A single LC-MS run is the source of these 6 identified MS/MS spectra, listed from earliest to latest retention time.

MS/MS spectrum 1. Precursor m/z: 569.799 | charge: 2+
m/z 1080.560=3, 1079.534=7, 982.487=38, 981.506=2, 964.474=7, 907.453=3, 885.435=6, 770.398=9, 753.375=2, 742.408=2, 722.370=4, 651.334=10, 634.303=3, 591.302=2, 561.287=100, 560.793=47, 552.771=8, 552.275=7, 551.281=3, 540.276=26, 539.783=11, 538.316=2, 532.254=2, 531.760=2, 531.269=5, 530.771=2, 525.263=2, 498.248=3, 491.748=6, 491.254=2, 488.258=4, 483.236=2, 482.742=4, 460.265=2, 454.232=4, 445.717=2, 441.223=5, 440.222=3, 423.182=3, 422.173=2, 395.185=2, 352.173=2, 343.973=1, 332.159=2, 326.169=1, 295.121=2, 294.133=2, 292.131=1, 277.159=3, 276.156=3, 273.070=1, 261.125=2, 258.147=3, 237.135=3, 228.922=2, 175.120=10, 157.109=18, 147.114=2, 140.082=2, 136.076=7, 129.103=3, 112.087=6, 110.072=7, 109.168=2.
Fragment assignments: [(175.120, "y1"), (651.334, "y6"), (326.169, "y6^2"), (722.370, "y7"), (885.435, "y8"), (982.487, "y9"), (491.748, "y9^2"), (488.258, "b4"), (770.398, "b7"), (907.453, "b8"), (454.232, "b8^2"), (964.474, "b9"), (482.742, "b9^2"), (157.109, "y1-H2O"), (352.173, "y3-NH3"), (634.303, "y6-NH3"), (483.236, "y9-NH3^2"), (237.135, "b2-NH3"), (753.375, "b7-NH3"), (445.717, "b8-NH3^2"), (460.265, "a4"), (560.793, "precursor-H2O^2"), (561.287, "precursor-NH3^2"), (261.125, "internal PY"), (332.159, "internal PYA"), (110.072, "imm H"), (112.087, "imm R-NH3"), (136.076, "imm Y")]
Leading candidate: RPYAPGQHGR, very high

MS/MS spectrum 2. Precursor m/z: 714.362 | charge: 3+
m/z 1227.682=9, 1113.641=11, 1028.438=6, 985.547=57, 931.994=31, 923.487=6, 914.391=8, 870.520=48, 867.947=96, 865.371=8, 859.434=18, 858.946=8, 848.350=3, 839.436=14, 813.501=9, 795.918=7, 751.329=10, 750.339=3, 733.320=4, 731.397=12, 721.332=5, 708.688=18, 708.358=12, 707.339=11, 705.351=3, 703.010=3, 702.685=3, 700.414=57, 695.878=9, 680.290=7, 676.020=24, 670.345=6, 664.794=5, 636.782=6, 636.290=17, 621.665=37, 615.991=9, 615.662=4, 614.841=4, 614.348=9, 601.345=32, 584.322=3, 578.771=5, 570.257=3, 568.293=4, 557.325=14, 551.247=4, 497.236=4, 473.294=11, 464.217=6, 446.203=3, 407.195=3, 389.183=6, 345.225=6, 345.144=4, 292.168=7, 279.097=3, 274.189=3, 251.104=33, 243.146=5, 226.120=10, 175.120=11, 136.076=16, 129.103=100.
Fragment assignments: [(175.120, "y1"), (274.189, "y2"), (345.225, "y3"), (601.345, "y5"), (700.414, "y6"), (813.501, "y7"), (870.520, "y8"), (985.547, "y9"), (1113.641, "y10"), (557.325, "y10^2"), (1227.682, "y11"), (614.348, "y11^2"), (695.878, "y12^2"), (731.397, "y13^2"), (795.918, "y14^2"), (839.436, "y15^2"), (867.947, "y16^2"), (931.994, "y17^2"), (621.665, "y17^3"), (676.020, "y18^3"), (279.097, "b2"), (407.195, "b3"), (464.217, "b4"), (551.247, "b5"), (680.290, "b6"), (751.329, "b7"), (914.391, "b8"), (1028.438, "b9"), (578.771, "b10^2"), (664.794, "b12^2"), (721.332, "b13^2"), (584.322, "y5-NH3"), (858.946, "y16-H2O^2"), (859.434, "y16-NH3^2"), (923.487, "y17-NH3^2"), (389.183, "b3-H2O"), (446.203, "b4-H2O"), (733.320, "b7-H2O"), (570.257, "b10-NH3^2"), (251.104, "a2"), (708.358, "precursor-H2O^3"), (708.688, "precursor-NH3^3"), (243.146, "internal NK"), (292.168, "internal YK"), (345.144, "internal GSEA"), (136.076, "imm Y")]
Leading candidate: DYKGSEAYNKDGIVQQAVR, very high

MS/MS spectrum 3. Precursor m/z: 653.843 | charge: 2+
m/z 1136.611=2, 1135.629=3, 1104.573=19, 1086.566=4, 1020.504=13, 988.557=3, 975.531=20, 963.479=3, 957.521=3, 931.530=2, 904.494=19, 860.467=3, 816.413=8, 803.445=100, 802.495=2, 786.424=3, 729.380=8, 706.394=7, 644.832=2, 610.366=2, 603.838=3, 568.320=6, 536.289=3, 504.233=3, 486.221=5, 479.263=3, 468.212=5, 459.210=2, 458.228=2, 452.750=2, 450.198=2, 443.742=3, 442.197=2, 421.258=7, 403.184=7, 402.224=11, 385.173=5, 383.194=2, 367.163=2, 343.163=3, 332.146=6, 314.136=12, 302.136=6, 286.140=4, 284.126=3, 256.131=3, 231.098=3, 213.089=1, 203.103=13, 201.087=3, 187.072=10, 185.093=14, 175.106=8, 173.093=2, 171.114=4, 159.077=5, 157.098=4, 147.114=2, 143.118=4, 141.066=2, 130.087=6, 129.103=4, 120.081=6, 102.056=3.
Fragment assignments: [(421.258, "y3"), (536.289, "y4"), (706.394, "y6"), (803.445, "y7"), (402.224, "y7^2"), (904.494, "y8"), (452.750, "y8^2"), (975.531, "y9"), (1104.573, "y10"), (203.103, "b2"), (332.146, "b3"), (403.184, "b4"), (504.233, "b5"), (786.424, "y7-NH3"), (443.742, "y8-H2O^2"), (957.521, "y9-H2O"), (479.263, "y9-H2O^2"), (1086.566, "y10-H2O"), (185.093, "b2-H2O"), (314.136, "b3-H2O"), (385.173, "b4-H2O"), (486.221, "b5-H2O"), (644.832, "precursor-H2O^2"), (143.118, "internal GL-CO"), (171.114, "internal GL"), (173.093, "internal AT"), (201.087, "internal EA"), (213.089, "internal TE-H2O"), (231.098, "internal TE"), (256.131, "internal TPG"), (284.126, "internal TEA-H2O"), (286.140, "internal GLD"), (302.136, "internal TEA"), (383.194, "internal PGLD"), (102.056, "imm E"), (120.081, "imm F")]
Leading candidate: TTEATPGLDFVR, very high

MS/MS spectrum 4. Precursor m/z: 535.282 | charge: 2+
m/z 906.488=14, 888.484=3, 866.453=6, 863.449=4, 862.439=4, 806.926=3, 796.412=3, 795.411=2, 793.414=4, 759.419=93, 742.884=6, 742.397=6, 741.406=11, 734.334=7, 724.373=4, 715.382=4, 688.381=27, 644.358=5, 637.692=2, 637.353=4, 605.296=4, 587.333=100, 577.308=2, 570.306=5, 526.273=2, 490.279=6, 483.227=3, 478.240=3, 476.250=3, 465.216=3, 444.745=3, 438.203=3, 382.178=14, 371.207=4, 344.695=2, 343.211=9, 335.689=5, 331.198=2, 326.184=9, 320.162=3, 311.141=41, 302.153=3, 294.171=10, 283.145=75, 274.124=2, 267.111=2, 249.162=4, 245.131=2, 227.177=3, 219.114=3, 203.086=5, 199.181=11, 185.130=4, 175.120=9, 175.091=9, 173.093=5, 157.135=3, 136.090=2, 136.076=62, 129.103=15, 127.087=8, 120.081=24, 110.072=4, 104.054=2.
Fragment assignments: [(175.120, "y1"), (343.211, "y3"), (490.279, "y4"), (587.333, "y5"), (294.171, "y5^2"), (688.381, "y6"), (344.695, "y6^2"), (759.419, "y7"), (906.488, "y8"), (311.141, "b2"), (382.178, "b3"), (483.227, "b4"), (326.184, "y3-NH3"), (570.306, "y5-NH3"), (335.689, "y6-H2O^2"), (741.406, "y7-H2O"), (742.397, "y7-NH3"), (371.207, "y7-H2O^2"), (888.484, "y8-H2O"), (444.745, "y8-H2O^2"), (465.216, "b4-H2O"), (283.145, "a2"), (526.273, "precursor-H2O^2"), (173.093, "internal AT"), (219.114, "internal FA"), (245.131, "internal PF"), (302.153, "internal FAT-H2O"), (320.162, "internal FAT"), (120.081, "imm F"), (136.076, "imm Y")]
Leading candidate: YFATPFPAR, very high
Apparently also in the isolation window: AMAAFVMAEK [z=2] - b2 203.086, b3 274.124, y5 577.308, y6 724.373, y7 795.411, y8 866.453

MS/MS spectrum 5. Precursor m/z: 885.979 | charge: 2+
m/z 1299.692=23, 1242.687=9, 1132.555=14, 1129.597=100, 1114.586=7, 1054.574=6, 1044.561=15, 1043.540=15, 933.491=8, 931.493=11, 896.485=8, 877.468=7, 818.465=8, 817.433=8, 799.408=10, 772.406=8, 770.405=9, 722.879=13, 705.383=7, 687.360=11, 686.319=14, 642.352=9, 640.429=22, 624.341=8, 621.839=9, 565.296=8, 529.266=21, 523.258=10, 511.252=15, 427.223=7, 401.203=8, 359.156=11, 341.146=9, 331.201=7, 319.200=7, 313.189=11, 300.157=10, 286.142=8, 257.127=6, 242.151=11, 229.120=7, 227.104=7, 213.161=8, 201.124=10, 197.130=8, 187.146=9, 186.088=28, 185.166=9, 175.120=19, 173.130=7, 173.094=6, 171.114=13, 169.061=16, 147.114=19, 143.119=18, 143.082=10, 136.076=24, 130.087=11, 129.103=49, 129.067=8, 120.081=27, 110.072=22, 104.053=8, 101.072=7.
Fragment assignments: [(147.114, "y1"), (331.201, "y3"), (770.405, "y6"), (1129.597, "y9"), (565.296, "y9^2"), (1242.687, "y10"), (621.839, "y10^2"), (1299.692, "y11"), (143.082, "b2"), (359.156, "b4"), (529.266, "b6"), (642.352, "b7"), (129.103, "y1-H2O"), (130.087, "y1-NH3"), (313.189, "y3-H2O"), (341.146, "b4-H2O"), (511.252, "b6-H2O"), (624.341, "b7-H2O"), (877.468, "precursor-NH3^2"), (286.142, "internal DLG"), (401.203, "internal ATDL"), (523.258, "internal PVYY"), (686.319, "internal PVYYY"), (799.408, "internal PVYYYI"), (136.076, "imm Y")]
Leading candidate: AATDLGIPVYYYISPK, very high

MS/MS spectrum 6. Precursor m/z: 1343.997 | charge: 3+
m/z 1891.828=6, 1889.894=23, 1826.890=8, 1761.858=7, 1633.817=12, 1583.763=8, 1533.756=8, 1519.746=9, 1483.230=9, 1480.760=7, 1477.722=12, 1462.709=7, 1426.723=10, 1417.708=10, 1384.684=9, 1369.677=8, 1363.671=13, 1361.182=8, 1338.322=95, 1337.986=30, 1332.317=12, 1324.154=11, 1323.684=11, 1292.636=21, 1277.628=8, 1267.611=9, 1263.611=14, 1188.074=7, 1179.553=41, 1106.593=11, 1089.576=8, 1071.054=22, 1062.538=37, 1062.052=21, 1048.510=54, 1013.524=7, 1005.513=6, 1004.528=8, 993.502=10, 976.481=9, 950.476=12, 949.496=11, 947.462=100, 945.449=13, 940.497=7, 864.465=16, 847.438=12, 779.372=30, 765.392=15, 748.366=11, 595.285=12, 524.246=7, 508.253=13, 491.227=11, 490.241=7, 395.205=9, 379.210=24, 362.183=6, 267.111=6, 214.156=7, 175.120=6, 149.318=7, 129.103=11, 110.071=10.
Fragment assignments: [(175.120, "y1"), (395.205, "y3"), (524.246, "y4"), (779.372, "y7"), (947.462, "y9"), (1048.510, "y10"), (1179.553, "y11"), (1292.636, "y12"), (1363.671, "y13"), (1477.722, "y14"), (1889.894, "y17"), (945.449, "y17^2"), (1188.074, "y21^2"), (1462.709, "y26^2"), (1583.763, "y28^2"), (1761.858, "y32^2"), (1263.611, "y34^3"), (379.210, "b3"), (508.253, "b4"), (595.285, "b5"), (765.392, "b7"), (864.465, "b8"), (993.502, "b9"), (1106.593, "b10"), (1384.684, "b12"), (1013.524, "b18^2"), (1071.054, "b19^2"), (1369.677, "b24^2"), (362.183, "b3-NH3"), (490.241, "b4-H2O"), (491.227, "b4-NH3"), (748.366, "b7-NH3"), (847.438, "b8-NH3"), (976.481, "b9-NH3"), (940.497, "b17-NH3^2"), (1004.528, "b18-H2O^2"), (1062.538, "b19-NH3^2"), (1417.708, "b25-NH3^2"), (1483.230, "b26-NH3^2"), (1533.756, "b27-NH3^2"), (214.156, "a2"), (1337.986, "precursor-H2O^3"), (1338.322, "precursor-NH3^3"), (267.111, "internal HE"), (110.071, "imm H")]
Leading candidate: QLHESGLVELYDLSAKLEDPEWNALMTPAPSAEYGR, very high

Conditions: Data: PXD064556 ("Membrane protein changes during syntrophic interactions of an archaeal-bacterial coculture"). The study covers Nitratidesulfovibrio vulgaris str. Hildenborough and Methanococcus maripaludis S2. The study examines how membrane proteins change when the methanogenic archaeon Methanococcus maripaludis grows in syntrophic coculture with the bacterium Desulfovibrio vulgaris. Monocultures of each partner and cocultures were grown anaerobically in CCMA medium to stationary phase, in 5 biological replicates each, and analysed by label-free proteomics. Sample details: material: whole cells; medium: CCMA medium, anaerobic, 37 °C; time: stationary phase. Digested with trypsin. For these measurements the instrument was Orbitrap Exploris 480 and fragmentation was done by HCD.